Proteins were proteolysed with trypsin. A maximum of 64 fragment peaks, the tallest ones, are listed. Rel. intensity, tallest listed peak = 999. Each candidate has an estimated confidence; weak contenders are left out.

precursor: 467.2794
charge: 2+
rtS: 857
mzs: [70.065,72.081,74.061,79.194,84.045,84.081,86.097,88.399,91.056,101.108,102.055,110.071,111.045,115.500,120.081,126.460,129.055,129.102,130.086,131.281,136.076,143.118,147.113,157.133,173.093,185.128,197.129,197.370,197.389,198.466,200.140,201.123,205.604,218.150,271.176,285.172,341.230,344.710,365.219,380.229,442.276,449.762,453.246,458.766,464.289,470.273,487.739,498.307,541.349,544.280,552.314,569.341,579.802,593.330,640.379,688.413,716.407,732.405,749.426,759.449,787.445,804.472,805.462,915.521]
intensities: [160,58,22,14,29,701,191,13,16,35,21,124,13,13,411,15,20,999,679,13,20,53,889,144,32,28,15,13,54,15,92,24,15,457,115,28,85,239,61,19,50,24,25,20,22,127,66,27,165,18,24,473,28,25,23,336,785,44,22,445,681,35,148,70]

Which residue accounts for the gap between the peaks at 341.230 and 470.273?
The spacing of 129.043 matches glutamate (E), whose residue mass is 129.043.

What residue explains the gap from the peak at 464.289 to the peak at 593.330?
The spacing comes out at 129.041. That corresponds to glutamate (E), residue mass 129.043.

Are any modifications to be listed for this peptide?
No, none to report.

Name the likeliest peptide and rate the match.
ALREVFAK, 99%

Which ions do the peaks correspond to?
immonium V: 72.081
immonium E-H2O: 84.045
immonium K-NH3: 84.081
immonium L/I: 86.097
immonium K: 101.108
immonium E: 102.055
immonium F: 120.081
y1-H2O: 129.102
y1-NH3: 130.086
y1: 147.113
a2: 157.133
b2: 185.128
y2-H2O: 200.140
y2-NH3: 201.123
y2: 218.150
b5^2: 285.172
b3: 341.230
y3: 365.219
a4: 442.276
b4-NH3: 453.246
precursor-NH3^2: 458.766
y4: 464.289
b4: 470.273
internal LREV: 498.307
a5: 541.349
b5-NH3: 552.314
b5: 569.341
y5: 593.330
a6: 688.413
b6: 716.407
y6-NH3: 732.405
y6: 749.426
a7: 759.449
b7: 787.445

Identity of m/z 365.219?
The ion observed at m/z 365.219 is y3. It represents the last 3 residues (FAK), charge 1+.

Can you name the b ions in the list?
b2, b3, b4, b5, b6 and b7.